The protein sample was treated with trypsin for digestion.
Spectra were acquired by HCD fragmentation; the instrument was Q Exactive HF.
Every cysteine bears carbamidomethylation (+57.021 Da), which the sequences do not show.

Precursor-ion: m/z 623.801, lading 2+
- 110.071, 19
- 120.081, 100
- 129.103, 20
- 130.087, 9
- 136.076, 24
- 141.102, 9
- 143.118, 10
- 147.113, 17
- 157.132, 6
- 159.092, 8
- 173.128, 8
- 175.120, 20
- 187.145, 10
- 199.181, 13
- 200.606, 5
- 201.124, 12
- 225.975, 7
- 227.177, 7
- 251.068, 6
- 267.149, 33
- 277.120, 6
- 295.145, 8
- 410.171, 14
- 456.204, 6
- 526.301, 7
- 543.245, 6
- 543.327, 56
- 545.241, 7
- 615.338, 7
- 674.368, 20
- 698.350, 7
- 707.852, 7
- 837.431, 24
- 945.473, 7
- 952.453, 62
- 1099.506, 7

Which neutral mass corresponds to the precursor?
The expression (m/z − 1.00728) × 2 evaluates to 1245.587 Da.

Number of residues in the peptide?
Peptide length = 10 residues.

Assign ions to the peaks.
120.08 is imm F, 136.08 is imm Y, 175.12 is y1+, 267.15 is a2+, 295.15 is b2+, 410.17 is b3+, 526.30 is y5-NH3+, 543.33 is y5+, 674.37 is y6+, 837.43 is y7+, 952.45 is y8+

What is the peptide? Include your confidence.
* FFDYMPSAIR (confidence 99%)

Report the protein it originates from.
UTP4 small subunit processome component (UTP4, A0A8D3B6U7), residues 11 to 20 (not unique: other genes encoding it, 1).

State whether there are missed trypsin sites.
The peptide contains none.

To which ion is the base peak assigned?
Peak at m/z 120.081, assigned imm F: the immonium ion of phenylalanine.